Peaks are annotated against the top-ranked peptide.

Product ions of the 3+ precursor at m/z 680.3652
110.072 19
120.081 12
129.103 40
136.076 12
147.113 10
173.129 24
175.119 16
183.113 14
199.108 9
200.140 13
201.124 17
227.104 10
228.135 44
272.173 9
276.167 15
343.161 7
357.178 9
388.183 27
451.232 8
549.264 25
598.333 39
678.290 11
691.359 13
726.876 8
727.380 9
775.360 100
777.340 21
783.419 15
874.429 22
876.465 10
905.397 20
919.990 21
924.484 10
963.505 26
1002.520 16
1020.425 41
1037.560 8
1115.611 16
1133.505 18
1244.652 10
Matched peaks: 175.119 -> y1 +R | 276.167 -> y2 +T | 549.264 -> y5 +SGE | 775.360 -> y7 +PE | 388.183 -> y7++ | 874.429 -> y8 +V | 1002.520 -> y9 +K | 1115.611 -> y10 +L | 1244.652 -> y11 +E | 691.359 -> y12++ +H | 726.876 -> y13++ +A | 783.419 -> y14++ +I | 876.465 -> y16++ +SV | 919.990 -> y17++ +S | 963.505 -> y18++ +S | 201.124 -> b2 +LS | 924.484 -> b9 | 1037.560 -> b10 +L | 183.113 -> b2-H2O | 357.178 -> b4-H2O | 173.129 -> a2 | 199.108 -> internal PE-CO | 227.104 -> internal PE | 451.232 -> internal IAHE | 110.072 -> immonium H | 727.380 -> y13++ iso1
Assignment: LSSSVIAHELKVPESGETR (99%)
Modifications: none; Chemical formula: C87H147N25O31; Calculated monoisotopic mass: 2038.0695 Da; Mass error: +2.1 ppm; Share of listed intensity explained: 62%; Bond coverage: 14 of 18; Neutral mass: 2038.074 Da

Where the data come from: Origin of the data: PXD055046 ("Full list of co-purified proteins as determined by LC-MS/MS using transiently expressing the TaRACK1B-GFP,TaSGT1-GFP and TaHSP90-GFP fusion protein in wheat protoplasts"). Species of origin: Triticum aestivum. Experimental condition: material: protoplasts; genotype: transient expression of TaSGT1-GFP; treatment: bait TaSGT1-GFP; time: 16 h after transfection; extract: immunoprecipitation eluate. Peptides were produced with trypsin as the protease. The fragments were produced by HCD.